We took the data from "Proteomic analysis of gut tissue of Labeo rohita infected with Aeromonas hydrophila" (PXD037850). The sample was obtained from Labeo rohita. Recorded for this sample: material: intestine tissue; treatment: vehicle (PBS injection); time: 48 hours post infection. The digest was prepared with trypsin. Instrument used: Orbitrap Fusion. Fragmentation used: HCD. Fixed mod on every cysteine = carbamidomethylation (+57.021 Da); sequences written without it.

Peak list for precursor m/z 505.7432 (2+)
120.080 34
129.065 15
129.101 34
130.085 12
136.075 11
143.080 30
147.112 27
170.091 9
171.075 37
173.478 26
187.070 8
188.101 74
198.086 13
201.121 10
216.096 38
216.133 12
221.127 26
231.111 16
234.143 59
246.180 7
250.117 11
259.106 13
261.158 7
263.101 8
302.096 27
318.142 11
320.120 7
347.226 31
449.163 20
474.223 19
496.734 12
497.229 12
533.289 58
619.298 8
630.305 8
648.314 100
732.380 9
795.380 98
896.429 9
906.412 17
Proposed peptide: NTFDGEISK (near certain, 99%)
Modified residues: none
Molecular formula: C43H67N11O17
Calculated mass: 1009.4716 Da
Precursor mass error: +0.2 ppm
Share of listed intensity explained: 72%
Backbone bonds with an ion: 7 of 8
From protein: protein disulfide-isomerase (H4Q32_012008, A0ABQ8MKT8)
Position in protein: 166-174
Residues whose order the peaks leave open: G5-E6
Ion assignments:
imm. F 120.080
y1-H2O+ 129.101
y1-NH3+ 130.085
y1+ 147.112
internal GE 187.070
a2+ 188.101
b2-H2O+ 198.086
internal IS 201.121
b2+ 216.096
y2-H2O+ 216.133
y2+ 234.143
internal FD 263.101
internal DGE 302.096
internal FDG 320.120
y3+ 347.226
internal FDGE 449.163
p-H2O++ 496.734
p-NH3++ 497.229
y5+ 533.289
y6-H2O+ 630.305
y6+ 648.314
y7+ 795.380
y8+ 896.429